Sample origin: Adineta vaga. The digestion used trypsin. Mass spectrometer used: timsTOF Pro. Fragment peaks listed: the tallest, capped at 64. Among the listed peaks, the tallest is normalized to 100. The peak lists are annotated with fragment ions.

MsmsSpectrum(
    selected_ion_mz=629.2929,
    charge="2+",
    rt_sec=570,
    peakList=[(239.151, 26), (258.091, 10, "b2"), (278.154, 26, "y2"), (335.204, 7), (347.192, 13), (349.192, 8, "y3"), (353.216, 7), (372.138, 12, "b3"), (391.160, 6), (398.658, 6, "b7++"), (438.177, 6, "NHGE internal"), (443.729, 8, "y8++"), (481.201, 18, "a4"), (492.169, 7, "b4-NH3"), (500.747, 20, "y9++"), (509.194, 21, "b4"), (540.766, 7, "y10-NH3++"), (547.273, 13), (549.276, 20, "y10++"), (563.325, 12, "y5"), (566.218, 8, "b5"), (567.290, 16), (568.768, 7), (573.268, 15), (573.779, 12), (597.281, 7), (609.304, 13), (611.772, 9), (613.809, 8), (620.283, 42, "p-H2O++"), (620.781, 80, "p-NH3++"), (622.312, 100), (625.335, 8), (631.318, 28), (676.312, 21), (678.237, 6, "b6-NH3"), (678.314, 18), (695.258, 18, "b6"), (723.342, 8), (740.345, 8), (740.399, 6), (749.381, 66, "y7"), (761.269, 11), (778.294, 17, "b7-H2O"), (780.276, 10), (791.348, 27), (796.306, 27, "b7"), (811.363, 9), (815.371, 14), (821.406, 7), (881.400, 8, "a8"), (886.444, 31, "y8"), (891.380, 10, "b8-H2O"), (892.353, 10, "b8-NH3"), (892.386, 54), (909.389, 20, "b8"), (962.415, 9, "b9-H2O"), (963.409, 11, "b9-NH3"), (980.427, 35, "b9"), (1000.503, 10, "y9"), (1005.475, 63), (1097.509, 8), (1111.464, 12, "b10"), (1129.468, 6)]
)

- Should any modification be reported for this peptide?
  Yes, it carries carbamidomethylation on C1.

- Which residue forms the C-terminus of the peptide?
  Lysine (K).

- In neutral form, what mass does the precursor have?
  The calculation (m/z − 1.00728) × 2 returns 1256.571 Da.

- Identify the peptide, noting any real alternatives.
  C(+57.02)PNHGETLAMK - 99%

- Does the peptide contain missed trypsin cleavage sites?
  None present.

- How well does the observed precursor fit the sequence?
  theoretical_mz=629.2894; error=+5.6 ppm.